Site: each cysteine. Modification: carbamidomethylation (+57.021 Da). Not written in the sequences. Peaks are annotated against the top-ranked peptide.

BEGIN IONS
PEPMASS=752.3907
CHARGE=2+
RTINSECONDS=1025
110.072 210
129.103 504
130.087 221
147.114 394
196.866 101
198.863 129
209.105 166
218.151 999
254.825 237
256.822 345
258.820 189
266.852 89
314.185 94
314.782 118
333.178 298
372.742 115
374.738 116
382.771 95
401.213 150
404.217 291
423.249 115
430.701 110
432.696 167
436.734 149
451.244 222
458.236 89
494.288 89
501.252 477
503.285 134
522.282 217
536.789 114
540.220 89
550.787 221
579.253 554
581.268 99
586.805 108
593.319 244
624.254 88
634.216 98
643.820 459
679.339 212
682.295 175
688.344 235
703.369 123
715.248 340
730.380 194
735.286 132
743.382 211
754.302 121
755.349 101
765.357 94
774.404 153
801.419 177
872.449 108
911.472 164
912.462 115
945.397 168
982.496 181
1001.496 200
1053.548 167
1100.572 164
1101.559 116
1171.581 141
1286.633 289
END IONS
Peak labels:
110.072: Imm-H
129.103: y1-H2O
130.087: y1-NH3
147.114: y1
209.105: int AH
218.151: y2
314.185: b4
333.178: y3
401.213: b9 2+
404.217: y4
423.249: a5
436.734: b10 2+
451.244: b5
494.288: a6
501.252: b11 2+
503.285: y5
522.282: b6
550.787: b12 2+
593.319: b7
643.820: b14 2+
679.339: b15 2+
688.344: y15 2+
703.369: y7
730.380: b8
743.382: precursor-H2O 2+
774.404: y8
801.419: b9
872.449: b10
911.472: y9
982.496: y10
1001.496: b11
1053.548: y11
1100.572: b12
1286.633: b14
Matches:
1. KGGAHAAHAAEVADAK (0.99)
Modifications: none; Monoisotopic mass: 1502.7590 Da; Bonds covered: 13 of 15

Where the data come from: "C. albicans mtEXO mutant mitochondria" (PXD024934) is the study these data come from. This one is from Candida albicans. Sample details: material: isolated mitochondria; extract: FASP trypsin digest. Peptides were generated by digestion with trypsin. The instrument was LTQ Orbitrap Elite, and the fragmentation method was HCD.